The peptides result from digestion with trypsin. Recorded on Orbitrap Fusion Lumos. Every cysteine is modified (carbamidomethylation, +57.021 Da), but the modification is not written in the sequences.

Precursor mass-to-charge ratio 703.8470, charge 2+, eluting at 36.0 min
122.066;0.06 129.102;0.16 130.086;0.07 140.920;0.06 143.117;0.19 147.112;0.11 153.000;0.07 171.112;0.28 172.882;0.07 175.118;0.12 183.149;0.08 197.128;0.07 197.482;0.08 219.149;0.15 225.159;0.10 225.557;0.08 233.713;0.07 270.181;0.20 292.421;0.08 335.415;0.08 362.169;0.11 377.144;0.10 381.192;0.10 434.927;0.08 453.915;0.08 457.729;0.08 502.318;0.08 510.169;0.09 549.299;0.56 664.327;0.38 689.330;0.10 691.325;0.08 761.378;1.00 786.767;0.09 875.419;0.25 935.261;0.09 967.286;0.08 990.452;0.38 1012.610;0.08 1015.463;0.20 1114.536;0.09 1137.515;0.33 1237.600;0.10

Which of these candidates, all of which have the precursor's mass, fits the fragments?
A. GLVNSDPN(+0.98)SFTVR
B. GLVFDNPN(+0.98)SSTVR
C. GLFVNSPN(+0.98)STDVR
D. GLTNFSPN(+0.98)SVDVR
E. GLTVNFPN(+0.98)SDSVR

GLVFDNPN(+0.98)SSTVR, candidate B. b and y ions that find a matching peak: 4 for A, 10 for B, 3 for C, 2 for D and 2 for E.

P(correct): 99%
Fragment matches: {"y1": 175.118, "y5": 549.299, "y6": 664.327, "y7": 761.378, "y7++": 381.192, "y8": 875.419, "y9": 990.452, "y10": 1137.515, "b2": 171.112, "b3": 270.181, "a2": 143.117, "int VFD": 362.169, "int FDN": 377.144}